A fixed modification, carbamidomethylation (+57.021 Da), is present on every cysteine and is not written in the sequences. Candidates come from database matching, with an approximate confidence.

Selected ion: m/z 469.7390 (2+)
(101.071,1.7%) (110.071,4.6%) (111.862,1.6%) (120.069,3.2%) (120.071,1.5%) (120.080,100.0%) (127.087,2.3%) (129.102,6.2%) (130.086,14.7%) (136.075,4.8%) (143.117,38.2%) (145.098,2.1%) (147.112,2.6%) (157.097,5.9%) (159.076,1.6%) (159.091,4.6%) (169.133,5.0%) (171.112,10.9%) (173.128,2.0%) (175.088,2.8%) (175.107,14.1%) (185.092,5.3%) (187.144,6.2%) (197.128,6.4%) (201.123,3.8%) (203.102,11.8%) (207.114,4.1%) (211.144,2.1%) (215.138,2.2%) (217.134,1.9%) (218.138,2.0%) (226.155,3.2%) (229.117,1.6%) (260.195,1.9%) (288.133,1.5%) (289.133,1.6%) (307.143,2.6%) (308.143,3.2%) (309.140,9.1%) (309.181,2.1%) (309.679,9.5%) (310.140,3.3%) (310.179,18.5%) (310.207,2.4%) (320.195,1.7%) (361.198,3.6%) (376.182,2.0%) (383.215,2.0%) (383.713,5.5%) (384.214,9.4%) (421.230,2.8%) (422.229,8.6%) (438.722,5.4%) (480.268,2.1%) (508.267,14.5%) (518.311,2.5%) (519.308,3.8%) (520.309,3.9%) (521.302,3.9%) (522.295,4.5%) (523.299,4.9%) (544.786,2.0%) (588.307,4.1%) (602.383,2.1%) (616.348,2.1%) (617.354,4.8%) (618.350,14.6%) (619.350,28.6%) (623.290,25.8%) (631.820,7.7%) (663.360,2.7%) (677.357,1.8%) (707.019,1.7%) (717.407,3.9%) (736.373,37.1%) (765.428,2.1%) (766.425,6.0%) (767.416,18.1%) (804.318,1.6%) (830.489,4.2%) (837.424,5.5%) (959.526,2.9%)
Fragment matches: {"361.20": "y2 +WR", "508.27": "y3 +F", "623.29": "y4 +D", "736.37": "y5 +L", "837.42": "y6 +T", "203.10": "b2 +TT", "185.09": "b2-H2O", "175.11": "a2", "120.08": "immonium F", "159.09": "immonium W"}
Interpretation: TTLDFWR, probability 0.98
Molecular formula: C44H63N11O12 | Precursor error: -2.5 ppm | Explained intensity: 37% | Backbone bonds with an ion: 5 of 6 | Residues the ladder does not order: W6-R7

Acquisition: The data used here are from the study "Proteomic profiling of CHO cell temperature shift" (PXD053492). The sample material stems from Cricetulus griseus. Conditions of this sample: strain: CHO-K1 (monoclonal antibody producing); material: cells; medium: SFM-II; treatment: temperature shift to 31 °C. Enzymatic digestion was performed using trypsin. The fragmentation method was HCD, and the measurements were made on Orbitrap Eclipse.